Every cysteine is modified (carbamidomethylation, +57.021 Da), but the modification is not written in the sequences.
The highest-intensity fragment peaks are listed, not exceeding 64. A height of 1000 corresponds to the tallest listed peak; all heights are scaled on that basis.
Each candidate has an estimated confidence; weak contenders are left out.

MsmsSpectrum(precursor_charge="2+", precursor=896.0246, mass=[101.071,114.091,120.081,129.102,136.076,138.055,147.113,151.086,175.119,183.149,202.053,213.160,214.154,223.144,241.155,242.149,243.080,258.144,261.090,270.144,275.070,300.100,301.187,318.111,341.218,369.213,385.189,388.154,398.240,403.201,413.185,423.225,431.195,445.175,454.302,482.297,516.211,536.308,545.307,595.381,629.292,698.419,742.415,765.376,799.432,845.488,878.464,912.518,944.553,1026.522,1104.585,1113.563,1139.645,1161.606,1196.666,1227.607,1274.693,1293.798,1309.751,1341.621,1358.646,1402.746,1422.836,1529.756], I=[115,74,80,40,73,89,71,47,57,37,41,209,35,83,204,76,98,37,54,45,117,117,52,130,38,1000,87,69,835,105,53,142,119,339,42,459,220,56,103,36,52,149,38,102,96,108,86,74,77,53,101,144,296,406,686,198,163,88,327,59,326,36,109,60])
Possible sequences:
1) [Acetyl]-VVQIIGPVLDVAFPPGK (confidence 0.85)
Formula: C86H139N19O22; Share of listed intensity explained: 52%; Backbone bonds with an ion: 9 of 16; Stretches of unproven order: V1-V2, P7-A12, P15-G16
Fragment matches: [(101.071, "immonium Q"), (114.091, "a1"), (120.081, "immonium F"), (129.102, "y1-H2O"), (147.113, "y1"), (213.160, "a2"), (214.154, "QI-CO internal"), (223.144, "b2-H2O"), (241.155, "b2"), (242.149, "QI internal"), (301.187, "y3"), (341.218, "a3"), (369.213, "b3"), (398.240, "y4"), (454.302, "a4"), (482.297, "b4"), (545.307, "y5"), (595.381, "b5"), (1139.645, "y11"), (1196.666, "y12"), (1309.751, "y13"), (1422.836, "y14")]

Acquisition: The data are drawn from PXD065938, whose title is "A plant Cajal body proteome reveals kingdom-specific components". organism=Nicotiana benthamiana. The sample: material: leaf nuclear fractions and isolated Cajal bodies; extract: fluorescence-activated sorted nuclei and particles, crosslink reversed; method: label-free, Orbitrap Exploris 480, top20 HCD; pooled peak list. Protease for the digest: trypsin. Note that fragments of known charge are reported as if singly charged.